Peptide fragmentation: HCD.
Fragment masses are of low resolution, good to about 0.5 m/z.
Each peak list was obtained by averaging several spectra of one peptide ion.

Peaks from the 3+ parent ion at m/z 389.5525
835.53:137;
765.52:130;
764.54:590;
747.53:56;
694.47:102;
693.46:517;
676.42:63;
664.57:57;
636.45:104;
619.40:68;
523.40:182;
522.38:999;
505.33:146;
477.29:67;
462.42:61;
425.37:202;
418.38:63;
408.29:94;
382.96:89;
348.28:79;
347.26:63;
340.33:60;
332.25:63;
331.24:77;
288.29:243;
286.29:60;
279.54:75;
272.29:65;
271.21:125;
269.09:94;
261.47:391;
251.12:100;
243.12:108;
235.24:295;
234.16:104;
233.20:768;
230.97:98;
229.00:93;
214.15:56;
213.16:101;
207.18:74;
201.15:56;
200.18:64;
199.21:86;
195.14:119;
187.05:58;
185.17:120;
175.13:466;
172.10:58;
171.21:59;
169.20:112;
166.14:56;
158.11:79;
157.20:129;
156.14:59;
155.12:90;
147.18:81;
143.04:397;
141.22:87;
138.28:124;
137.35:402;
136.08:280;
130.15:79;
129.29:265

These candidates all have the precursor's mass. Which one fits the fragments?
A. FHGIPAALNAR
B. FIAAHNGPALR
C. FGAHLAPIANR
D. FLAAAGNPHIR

D - FLAAAGNPHIR. The number of matched b and y ions is 6 for A, 9 for B, 4 for C and 14 for D.

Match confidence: 0.99
Matched peaks: 522.38 is y4 | 233.20 is a2 | 764.54 is y7 | 693.46 is y6 | 175.13 is y1 | 288.29 is y2 | 425.37 is y3 | 523.40 is y4 M+1 | 505.33 is y4-NH3 | 835.53 is y8 | 765.52 is y7 M+1 | 157.20 is y1-H2O | 271.21 is y2-NH3 | 636.45 is y5 | 694.47 is y6 M+1 | 213.16 is y5^3+ or y3^2+ | 408.29 is y3-NH3 | 382.96 is y7^2+ | 619.40 is y5-NH3 | 347.26 is y6^2+ | 418.38 is y8^2+ | 676.42 is y6-NH3